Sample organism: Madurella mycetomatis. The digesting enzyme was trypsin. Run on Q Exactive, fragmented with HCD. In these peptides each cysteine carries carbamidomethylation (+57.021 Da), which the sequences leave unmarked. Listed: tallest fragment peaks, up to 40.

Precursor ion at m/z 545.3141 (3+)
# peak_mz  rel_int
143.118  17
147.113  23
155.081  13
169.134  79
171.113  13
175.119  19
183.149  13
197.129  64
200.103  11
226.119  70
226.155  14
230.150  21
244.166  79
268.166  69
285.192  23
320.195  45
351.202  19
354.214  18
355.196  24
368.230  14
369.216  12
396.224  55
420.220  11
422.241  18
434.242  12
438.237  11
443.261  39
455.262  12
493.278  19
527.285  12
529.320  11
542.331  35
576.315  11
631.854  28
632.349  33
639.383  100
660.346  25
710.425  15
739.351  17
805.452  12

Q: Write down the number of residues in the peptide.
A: The peptide has 16 residues.

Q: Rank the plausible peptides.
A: TKPQPVATTAPVAQPK
Confidence: 0.99

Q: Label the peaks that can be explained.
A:
147.113: y(1)+
226.155: y(2)-H2O+
230.150: b(2)+
244.166: y(2)+
268.166: internal PVA
320.195: y(6)++
354.214: y(3)-H2O+
355.196: y(3)-NH3+
369.216: internal PVAT
396.224: internal QPVA
422.241: internal PQPV
438.237: b(4)-NH3+
443.261: y(4)+
455.262: b(4)+
493.278: internal PQPVA
542.331: y(5)+
631.854: b(13)++
639.383: y(6)+
710.425: y(7)+
805.452: b(8)-H2O+

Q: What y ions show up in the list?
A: y1, y2, y4, y5, y6 and y7.